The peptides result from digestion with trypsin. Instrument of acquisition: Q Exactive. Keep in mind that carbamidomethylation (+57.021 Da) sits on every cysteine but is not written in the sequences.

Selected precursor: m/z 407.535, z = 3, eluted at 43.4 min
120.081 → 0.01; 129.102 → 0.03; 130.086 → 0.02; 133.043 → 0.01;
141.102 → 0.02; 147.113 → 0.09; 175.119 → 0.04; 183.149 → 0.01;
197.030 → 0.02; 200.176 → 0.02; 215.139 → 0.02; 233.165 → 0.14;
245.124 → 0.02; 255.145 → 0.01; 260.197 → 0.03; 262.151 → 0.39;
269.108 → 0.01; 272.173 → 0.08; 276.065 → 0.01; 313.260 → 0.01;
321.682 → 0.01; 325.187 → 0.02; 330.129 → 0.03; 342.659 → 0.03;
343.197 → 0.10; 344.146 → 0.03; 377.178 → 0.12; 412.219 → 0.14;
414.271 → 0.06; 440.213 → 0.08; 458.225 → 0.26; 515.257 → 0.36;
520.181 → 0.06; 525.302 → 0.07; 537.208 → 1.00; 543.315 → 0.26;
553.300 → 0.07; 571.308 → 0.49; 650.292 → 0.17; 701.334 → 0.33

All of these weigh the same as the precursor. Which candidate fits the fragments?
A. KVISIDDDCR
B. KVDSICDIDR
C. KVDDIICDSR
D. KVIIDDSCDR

Answer: C
A count of matched b and y ions gives 1 for A, 3 for B, 9 for C and 3 for D.

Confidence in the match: confident, 99%
Peaks accounted for: y1 at 175.12, y2 at 262.15, y3 at 377.18, y4 at 537.21, y4²⁺ at 269.11, y5 at 650.29, b3 at 343.20, b4 at 458.23, b5 at 571.31, y2-NH3 at 245.12, y4-NH3 at 520.18, b3-H2O at 325.19, b4-H2O at 440.21, b5-H2O at 553.30, a2 at 200.18, a5 at 543.32, CD internal at 276.07, VDD internal at 330.13, DDI internal at 344.15, immonium C(cam) at 133.04